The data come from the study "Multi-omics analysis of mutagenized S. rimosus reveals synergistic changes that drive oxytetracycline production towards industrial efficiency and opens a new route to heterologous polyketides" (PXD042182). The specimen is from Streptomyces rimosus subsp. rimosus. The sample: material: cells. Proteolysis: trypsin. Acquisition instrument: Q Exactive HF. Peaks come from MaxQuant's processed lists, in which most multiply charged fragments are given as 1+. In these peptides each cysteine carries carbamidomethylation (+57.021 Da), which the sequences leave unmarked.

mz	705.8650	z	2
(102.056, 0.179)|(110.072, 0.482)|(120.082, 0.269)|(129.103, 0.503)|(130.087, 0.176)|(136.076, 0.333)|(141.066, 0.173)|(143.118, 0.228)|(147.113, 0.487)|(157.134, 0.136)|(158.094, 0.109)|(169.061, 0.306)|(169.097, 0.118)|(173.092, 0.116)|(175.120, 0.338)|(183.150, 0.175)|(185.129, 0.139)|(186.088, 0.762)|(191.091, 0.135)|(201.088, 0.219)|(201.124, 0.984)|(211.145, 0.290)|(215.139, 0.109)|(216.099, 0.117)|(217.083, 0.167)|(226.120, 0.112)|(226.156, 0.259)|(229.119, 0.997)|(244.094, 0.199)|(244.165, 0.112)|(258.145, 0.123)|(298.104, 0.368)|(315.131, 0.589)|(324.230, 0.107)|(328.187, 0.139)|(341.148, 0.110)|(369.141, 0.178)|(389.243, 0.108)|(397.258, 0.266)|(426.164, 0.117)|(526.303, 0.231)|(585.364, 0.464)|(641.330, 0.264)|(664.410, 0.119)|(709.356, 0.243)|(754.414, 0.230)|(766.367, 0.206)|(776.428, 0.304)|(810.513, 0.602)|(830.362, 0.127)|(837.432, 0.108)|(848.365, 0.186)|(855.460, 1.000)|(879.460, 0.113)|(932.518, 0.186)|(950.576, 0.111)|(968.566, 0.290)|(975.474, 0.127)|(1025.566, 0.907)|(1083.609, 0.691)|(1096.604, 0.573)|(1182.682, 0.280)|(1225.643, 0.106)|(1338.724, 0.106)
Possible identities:
1. ANEAGITLDEHLK (0.99)
Elemental formula: C60H99N17O22
Error: +0.3 ppm
Share of listed intensity explained: 43%
Cleavages seen: 9 of 12
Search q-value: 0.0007
Organism: Streptomyces rimosus
Order not fixed by the main ion series: A1-N2, G5-I6, H11-L12
Fragment assignments:
147.113	y1
397.258	y3
526.303	y4
641.330	y5
754.414	y6
855.460	y7
1025.566	y9
1096.604	y10
1225.643	y11
186.088	b2
315.131	b3
129.103	y1-H2O
130.087	y1-NH3
169.061	b2-NH3
298.104	b3-NH3
369.141	b4-NH3
426.164	b5-NH3
158.094	a2
102.056	imm. E
110.072	imm. H